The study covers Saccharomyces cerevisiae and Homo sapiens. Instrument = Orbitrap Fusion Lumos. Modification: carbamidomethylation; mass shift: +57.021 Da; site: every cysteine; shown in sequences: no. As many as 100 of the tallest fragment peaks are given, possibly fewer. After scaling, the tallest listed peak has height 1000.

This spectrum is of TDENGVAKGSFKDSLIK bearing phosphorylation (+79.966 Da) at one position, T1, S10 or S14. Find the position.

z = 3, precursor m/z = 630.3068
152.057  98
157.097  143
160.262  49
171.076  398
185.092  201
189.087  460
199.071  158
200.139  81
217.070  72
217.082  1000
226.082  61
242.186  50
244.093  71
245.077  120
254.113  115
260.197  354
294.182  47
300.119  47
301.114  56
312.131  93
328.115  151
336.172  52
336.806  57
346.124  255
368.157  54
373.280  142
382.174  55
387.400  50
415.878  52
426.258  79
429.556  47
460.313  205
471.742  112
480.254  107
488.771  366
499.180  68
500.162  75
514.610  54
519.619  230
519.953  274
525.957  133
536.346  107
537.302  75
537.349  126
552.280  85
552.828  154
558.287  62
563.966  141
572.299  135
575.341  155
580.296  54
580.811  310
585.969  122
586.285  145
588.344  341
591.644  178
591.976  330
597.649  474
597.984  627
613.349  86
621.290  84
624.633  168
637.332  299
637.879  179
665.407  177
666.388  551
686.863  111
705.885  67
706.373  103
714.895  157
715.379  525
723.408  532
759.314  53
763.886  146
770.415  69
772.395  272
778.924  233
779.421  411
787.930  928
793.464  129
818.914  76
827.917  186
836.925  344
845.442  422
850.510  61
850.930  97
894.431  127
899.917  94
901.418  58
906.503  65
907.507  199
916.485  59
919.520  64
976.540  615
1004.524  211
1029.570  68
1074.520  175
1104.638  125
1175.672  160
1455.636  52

The position is S10, as in TDENGVAKGS[Phospho]FKDSLIK. The observation of y4 at 460.313, y5 at 575.341 and y7 at 850.510 is consistent with S10 and inconsistent with S14. Evidence: b2 at 217.082, y13^2 at 715.379 and y15^2 at 836.925. Fits S10. Does not fit T1.

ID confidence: firm
Assigned peaks:
GV internal: 157.097
a2: 189.087
b2-H2O: 199.071
AK internal: 200.139
b2: 217.082
EN-H2O internal: 226.082
y2-H2O: 242.186
EN internal: 244.093
DE internal: 245.077
y2: 260.197
ENG internal: 301.114
b3-H2O: 328.115
b3: 346.124
y3: 373.280
y4: 460.313
y9-H3PO4^2: 488.771
b5-H2O: 499.180
b5-NH3: 500.162
y10-H3PO4^2: 552.828
y15^3: 558.287
y5: 575.341
y11-H3PO4^2: 588.344
parent-H3PO4^3: 597.649
parent-H3PO4^3+i: 597.984
parent-NH3^3: 624.633
y11^2: 637.332
y12-H3PO4^2: 637.879
y13-H3PO4^2: 666.388
y12^2: 686.863
y13-H2O^2: 706.373
y13^2: 715.379
y14-H3PO4^2: 723.408
y14-NH3^2: 763.886
y14^2: 772.395
y15-H3PO4^2: 787.930
y15-H2O^2: 827.917
y15^2: 836.925
y16-H3PO4^2: 845.442
y7: 850.510
y16^2: 894.431
y8-H3PO4: 919.520
y9-H3PO4: 976.540
y9: 1074.520
y10-H3PO4: 1104.638
y11-H3PO4: 1175.672